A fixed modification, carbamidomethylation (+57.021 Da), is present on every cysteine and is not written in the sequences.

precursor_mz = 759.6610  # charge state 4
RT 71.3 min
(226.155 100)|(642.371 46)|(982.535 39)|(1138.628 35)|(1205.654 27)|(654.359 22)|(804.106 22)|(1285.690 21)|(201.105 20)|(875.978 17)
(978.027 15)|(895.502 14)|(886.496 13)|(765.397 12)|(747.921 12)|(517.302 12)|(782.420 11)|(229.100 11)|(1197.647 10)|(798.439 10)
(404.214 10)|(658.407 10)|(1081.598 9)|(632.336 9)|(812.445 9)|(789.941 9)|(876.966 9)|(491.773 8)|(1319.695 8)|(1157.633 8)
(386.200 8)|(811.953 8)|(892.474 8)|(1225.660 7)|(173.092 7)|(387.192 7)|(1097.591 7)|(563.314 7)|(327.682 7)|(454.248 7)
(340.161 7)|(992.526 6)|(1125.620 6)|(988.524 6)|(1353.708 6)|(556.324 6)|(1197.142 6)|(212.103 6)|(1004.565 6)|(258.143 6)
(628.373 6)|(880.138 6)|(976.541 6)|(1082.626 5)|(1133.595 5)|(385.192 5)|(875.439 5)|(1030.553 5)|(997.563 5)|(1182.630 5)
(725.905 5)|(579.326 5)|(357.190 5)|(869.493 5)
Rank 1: TAPKPMPPRPPLPNQQFGVSLQHLQEK (99%)
Elemental formula: C137H219N39O37S | Error: -0.9 ppm | Protein's organism: Homo sapiens | Termini: one end was not made by the enzyme | Stretches of unproven order: T1-A2, P3-K4, P5-M6, P7-R9, P10-L12, P13-N14, Q25-K27
Ion assignments: y3 (404.214), y4 (517.302), y5 (654.359), y5^2 (327.682), y6 (782.420), y7 (895.502), y8 (982.535), y8^2 (491.773), y9 (1081.598), y10 (1138.628), y11 (1285.690), y15^2 (876.966), y18^2 (1030.553), y21^2 (1205.654), y21^3 (804.106), y23^2 (1319.695), y23^3 (880.138), b2 (173.092), b9 (976.541), b12^2 (642.371), b14^2 (747.921), b15^2 (811.953), b16^2 (875.978), b18^2 (978.027), y2-H2O (258.143), y3-H2O (386.200), y3-NH3 (387.192), y6-NH3 (765.397), y21-NH3^2 (1197.142), b22-H2O^2 (1182.630), int PM-CO (201.105), int PN (212.103), int PK (226.155), int PM (229.100), int PNQ (340.161), int PKPM (454.248), int PPRPPL (658.407), y21-NH3^2 13C (1197.647)

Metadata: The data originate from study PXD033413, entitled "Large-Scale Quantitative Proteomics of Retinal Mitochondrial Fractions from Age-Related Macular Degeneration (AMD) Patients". Sample source (organism): Homo sapiens. The sample: material: retinal pigment epithelium, organelle-enriched fraction; clinical group: no AMD (Minnesota Grading System stage 1). Protein cleavage by trypsin. The peptides were measured on Orbitrap Fusion Lumos.